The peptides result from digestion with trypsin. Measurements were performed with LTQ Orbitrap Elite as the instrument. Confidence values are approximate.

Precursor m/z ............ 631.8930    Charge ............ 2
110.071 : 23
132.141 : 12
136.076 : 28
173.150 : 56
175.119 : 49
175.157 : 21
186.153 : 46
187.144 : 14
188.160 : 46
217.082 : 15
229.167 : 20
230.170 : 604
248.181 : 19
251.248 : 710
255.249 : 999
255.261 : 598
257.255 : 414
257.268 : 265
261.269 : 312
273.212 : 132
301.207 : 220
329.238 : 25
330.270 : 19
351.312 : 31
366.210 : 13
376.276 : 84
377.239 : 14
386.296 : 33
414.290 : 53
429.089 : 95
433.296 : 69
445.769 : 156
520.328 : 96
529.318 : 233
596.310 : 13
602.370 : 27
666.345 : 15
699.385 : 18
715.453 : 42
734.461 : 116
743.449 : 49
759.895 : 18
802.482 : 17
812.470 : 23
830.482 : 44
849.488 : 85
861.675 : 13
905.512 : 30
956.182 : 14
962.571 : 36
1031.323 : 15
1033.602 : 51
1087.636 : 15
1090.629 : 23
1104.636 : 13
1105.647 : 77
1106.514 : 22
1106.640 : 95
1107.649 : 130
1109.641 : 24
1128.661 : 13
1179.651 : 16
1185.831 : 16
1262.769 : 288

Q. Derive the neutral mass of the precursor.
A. 1261.771 Da, calculated as (m/z − 1.00728) × 2.

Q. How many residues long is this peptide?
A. 8 residues long.

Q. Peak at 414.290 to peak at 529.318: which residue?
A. The separation is 115.028, consistent with aspartate (D) at residue mass 115.027.

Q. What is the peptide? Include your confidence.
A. (+229.16)-AIDTLSGK(+229.16)
Estimated probability: 0.99
Next best: none

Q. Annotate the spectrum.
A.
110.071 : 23 ?
132.141 : 12 ?
136.076 : 28 ?
173.150 : 56 ?
175.119 : 49 ?
175.157 : 21 ?
186.153 : 46 ?
187.144 : 14 ?
188.160 : 46 ?
217.082 : 15 ?
229.167 : 20 ?
230.170 : 604 whole tag
248.181 : 19 ?
251.248 : 710 ?
255.249 : 999 ?
255.261 : 598 ?
257.255 : 414 ?
257.268 : 265 ?
261.269 : 312 ?
273.212 : 132 a(1)
301.207 : 220 b(1)
329.238 : 25 ?
330.270 : 19 ?
351.312 : 31 ?
366.210 : 13 ?
376.276 : 84 y(1)
377.239 : 14 ?
386.296 : 33 a(2)
414.290 : 53 b(2)
429.089 : 95 ?
433.296 : 69 y(2)
445.769 : 156 ?
520.328 : 96 y(3)
529.318 : 233 b(3)
596.310 : 13 ?
602.370 : 27 ?
666.345 : 15 ?
699.385 : 18 ?
715.453 : 42 a(5)
734.461 : 116 y(5)
743.449 : 49 b(5)
759.895 : 18 ?
802.482 : 17 a(6)
812.470 : 23 b(6)-18
830.482 : 44 b(6)
849.488 : 85 y(6)
861.675 : 13 ?
905.512 : 30 ?
956.182 : 14 ?
962.571 : 36 y(7)
1031.323 : 15 ?
1033.602 : 51 ?
1087.636 : 15 ?
1090.629 : 23 ?
1104.636 : 13 ?
1105.647 : 77 ?
1106.514 : 22 ?
1106.640 : 95 ?
1107.649 : 130 ?
1109.641 : 24 ?
1128.661 : 13 ?
1179.651 : 16 ?
1185.831 : 16 ?
1262.769 : 288 prec

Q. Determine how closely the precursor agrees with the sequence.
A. The calculated m/z comes out at 631.8896, for an error of +5.3 ppm.

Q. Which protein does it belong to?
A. Insulin-like growth factor 2 mRNA binding protein 2a (A0A3Q2DR12), residues 53 to 60 (other genes whose proteins hold it: 1).